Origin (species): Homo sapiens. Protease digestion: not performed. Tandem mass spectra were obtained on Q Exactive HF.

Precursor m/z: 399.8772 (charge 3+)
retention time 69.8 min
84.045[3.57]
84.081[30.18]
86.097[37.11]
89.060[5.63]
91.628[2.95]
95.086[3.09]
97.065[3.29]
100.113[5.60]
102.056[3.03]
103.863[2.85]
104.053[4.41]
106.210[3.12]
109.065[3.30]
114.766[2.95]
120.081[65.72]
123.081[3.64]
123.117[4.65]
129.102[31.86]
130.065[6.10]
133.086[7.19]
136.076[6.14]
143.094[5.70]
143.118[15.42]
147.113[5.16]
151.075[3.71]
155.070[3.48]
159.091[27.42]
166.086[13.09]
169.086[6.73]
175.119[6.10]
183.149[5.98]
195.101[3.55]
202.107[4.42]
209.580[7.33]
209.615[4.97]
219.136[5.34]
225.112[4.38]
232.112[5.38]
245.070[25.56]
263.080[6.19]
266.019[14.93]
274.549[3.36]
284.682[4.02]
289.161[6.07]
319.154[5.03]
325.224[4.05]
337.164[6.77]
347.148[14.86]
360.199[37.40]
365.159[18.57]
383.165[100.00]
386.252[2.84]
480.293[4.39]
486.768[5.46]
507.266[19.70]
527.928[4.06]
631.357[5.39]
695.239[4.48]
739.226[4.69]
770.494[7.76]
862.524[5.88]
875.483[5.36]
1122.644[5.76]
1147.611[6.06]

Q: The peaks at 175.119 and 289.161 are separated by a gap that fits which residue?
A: Difference 114.042, in line with asparagine (N) (residue mass 114.043).

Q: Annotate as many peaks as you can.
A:
y1 175.119
y2 289.161
y3 360.199
y4 507.266
imm(K-NH3) 84.081
imm(F) 120.081
imm(Y) 136.076
imm(W) 159.091

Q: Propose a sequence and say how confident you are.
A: KVYNWFANR - fairly high

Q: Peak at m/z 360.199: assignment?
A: The peak at m/z 360.199 is the ion y3, which here means the last 3 residues (ANR), charge 1+.

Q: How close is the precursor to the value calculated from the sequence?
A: Error +0.6 ppm vs. calculated m/z 399.8770.